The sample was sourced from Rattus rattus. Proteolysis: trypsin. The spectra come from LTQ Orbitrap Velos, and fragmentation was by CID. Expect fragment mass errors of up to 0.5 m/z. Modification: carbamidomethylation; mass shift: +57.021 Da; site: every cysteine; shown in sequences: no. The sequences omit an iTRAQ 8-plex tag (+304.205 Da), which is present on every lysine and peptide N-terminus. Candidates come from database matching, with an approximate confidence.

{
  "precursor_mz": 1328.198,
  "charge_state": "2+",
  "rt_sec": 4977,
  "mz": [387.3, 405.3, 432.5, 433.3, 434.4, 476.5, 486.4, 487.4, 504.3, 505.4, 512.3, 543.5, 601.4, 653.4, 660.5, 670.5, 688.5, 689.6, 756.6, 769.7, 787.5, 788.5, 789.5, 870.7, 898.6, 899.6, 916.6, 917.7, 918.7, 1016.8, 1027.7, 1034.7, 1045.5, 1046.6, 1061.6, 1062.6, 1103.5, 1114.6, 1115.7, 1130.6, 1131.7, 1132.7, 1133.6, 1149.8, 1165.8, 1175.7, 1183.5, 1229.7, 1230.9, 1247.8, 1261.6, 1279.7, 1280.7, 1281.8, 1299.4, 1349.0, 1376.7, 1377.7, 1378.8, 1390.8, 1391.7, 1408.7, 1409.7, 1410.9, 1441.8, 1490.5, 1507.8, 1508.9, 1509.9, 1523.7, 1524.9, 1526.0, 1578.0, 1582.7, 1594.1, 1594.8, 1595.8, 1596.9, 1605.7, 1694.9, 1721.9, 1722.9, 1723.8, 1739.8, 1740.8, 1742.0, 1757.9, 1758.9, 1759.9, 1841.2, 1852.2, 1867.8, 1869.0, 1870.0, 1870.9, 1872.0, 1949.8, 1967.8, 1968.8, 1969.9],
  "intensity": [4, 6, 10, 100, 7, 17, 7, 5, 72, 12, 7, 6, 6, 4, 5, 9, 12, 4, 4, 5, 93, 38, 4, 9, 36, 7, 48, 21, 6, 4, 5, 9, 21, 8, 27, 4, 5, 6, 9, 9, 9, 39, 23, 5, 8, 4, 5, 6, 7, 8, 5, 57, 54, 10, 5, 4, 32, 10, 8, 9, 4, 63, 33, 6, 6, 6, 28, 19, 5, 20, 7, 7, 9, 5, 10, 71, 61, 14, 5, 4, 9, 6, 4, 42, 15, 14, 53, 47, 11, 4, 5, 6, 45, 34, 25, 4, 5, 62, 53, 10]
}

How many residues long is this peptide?
A total of 21 residues.

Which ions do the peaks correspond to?
| m/z | ion |
|---|---|
| 387.3 | y(3) |
| 405.3 | a(1) |
| 433.3 | b(1) |
| 434.4 | b(1) 13C |
| 476.5 | a(2) |
| 504.3 | b(2) |
| 505.4 | b(2) 13C |
| 543.5 | y(5) |
| 601.4 | b(3) |
| 660.5 | a(4) |
| 670.5 | b(4)-H2O |
| 688.5 | b(4) |
| 689.6 | b(4) 13C |
| 787.5 | y(7) |
| 788.5 | y(7) 13C |
| 870.7 | y(15)-H2O^2+ or a(6) |
| 898.6 | b(6) |
| 916.6 | y(8) |
| 917.7 | y(8) 13C |
| 1027.7 | y(9)-H2O |
| 1045.5 | y(9) |
| 1046.6 | y(9) 13C |
| 1061.6 | b(7) |
| 1062.6 | b(7) 13C |
| 1114.6 | y(10)-H2O |
| 1130.6 | b(8)-H2O |
| 1132.7 | y(10) |
| 1133.6 | y(10) 13C |
| 1229.7 | b(9)-H2O |
| 1247.8 | b(9) |
| 1279.7 | y(11) |
| 1280.7 | y(11) 13C |
| 1376.7 | b(10) |
| 1377.7 | b(10) 13C |
| 1390.8 | y(12)-H2O |
| 1408.7 | y(12) |
| 1409.7 | y(12) 13C |
| 1507.8 | y(13) |
| 1508.9 | y(13) 13C |
| 1594.8 | y(14) |
| 1595.8 | y(14) 13C |
| 1721.9 | b(13)-H2O |
| 1739.8 | b(13) |
| 1740.8 | b(13) 13C |
| 1757.9 | y(15) |
| 1758.9 | y(15) 13C |
| 1869.0 | b(14) |
| 1870.0 | b(14) 13C |

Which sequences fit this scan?
1. QAPSPLYSVEFSEEPFGVIVR (0.99)

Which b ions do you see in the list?
b1, b2, b3, b4, b6, b7, b9, b10, b13 and b14.

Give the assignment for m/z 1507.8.
You are looking at y(13) at m/z 1507.8, which corresponds to the last 13 residues (VEFSEEPFGVIVR), charge 1+.